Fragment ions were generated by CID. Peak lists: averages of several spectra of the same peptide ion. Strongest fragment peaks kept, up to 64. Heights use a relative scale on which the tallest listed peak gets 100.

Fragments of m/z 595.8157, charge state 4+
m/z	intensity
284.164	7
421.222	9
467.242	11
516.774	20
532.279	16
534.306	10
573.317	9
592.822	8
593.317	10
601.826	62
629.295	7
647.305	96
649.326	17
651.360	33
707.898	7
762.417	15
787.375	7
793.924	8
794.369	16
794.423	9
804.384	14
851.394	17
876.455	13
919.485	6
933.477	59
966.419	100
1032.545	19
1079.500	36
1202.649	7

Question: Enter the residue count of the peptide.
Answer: Length: 21 residues.

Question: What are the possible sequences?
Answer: {"RFVEDFGDLVGLVGNLDLHHK": "confident, 99%"}

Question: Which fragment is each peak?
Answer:
- y2, 284.164
- y3, 421.222
- y8++, 467.242
- y9++, 516.774
- b4, 532.279
- y4, 534.306
- y10++, 573.317
- y11-H2O++, 592.822
- y11-NH3++, 593.317
- y11++, 601.826
- b5-H2O, 629.295
- b5, 647.305
- y5, 649.326
- y12++, 651.360
- y13++, 707.898
- y6, 762.417
- y15++, 793.924
- b6, 794.369
- y15++ isotope, 794.423
- b7, 851.394
- y7, 876.455
- y8, 933.477
- b8, 966.419
- y9, 1032.545
- b9, 1079.500
- y11, 1202.649

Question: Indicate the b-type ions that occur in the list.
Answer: b4, b5, b6, b7, b8 and b9.

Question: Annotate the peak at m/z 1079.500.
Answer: The signal at m/z 1079.500 is annotated b9: the first 9 residues (RFVEDFGDL), charge 1+.